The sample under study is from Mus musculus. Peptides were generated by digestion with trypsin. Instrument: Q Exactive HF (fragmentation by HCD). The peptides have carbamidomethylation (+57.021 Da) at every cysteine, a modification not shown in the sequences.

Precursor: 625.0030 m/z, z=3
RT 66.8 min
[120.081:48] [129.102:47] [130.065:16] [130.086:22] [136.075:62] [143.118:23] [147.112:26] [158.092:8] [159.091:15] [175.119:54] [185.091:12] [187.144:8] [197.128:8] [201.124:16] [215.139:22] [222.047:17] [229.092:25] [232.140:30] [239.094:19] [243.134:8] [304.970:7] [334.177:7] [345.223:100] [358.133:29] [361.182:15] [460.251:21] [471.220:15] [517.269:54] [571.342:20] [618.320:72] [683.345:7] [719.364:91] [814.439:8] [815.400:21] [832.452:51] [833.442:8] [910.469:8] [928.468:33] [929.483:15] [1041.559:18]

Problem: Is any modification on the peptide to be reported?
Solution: No.

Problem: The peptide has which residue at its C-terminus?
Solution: R (arginine).

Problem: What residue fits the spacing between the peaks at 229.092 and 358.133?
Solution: Gap 129.041: glutamate (E), residue mass 129.043.

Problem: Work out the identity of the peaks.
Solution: 175.119 (y(1)), 232.140 (y(2)), 345.223 (y(3)), 460.251 (y(4)), 517.269 (y(5)), 618.320 (y(6)), 719.364 (y(7)), 832.452 (y(8)), 229.092 (b(2)), 358.133 (b(3)), 471.220 (b(4)), 815.400 (b(7)), 928.468 (b(8)), 1041.559 (b(9)), 158.092 (y(1)-NH3), 814.439 (y(8)-H2O), 571.342 (y(11)-H2O^2), 910.469 (b(8)-H2O), 187.144 (TL-CO internal), 197.128 (TL-H2O internal), 215.139 (TL internal), 243.134 (EL internal)

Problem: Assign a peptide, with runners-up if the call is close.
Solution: {"NNELKDTLILTTGDIGR": "99%"}

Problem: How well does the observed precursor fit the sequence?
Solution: Calculation gives m/z 625.0057, hence an error of -4.3 ppm.

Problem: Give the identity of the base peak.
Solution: You are looking at y(3) at m/z 345.223, which corresponds to the last 3 residues (IGR), charge 1+.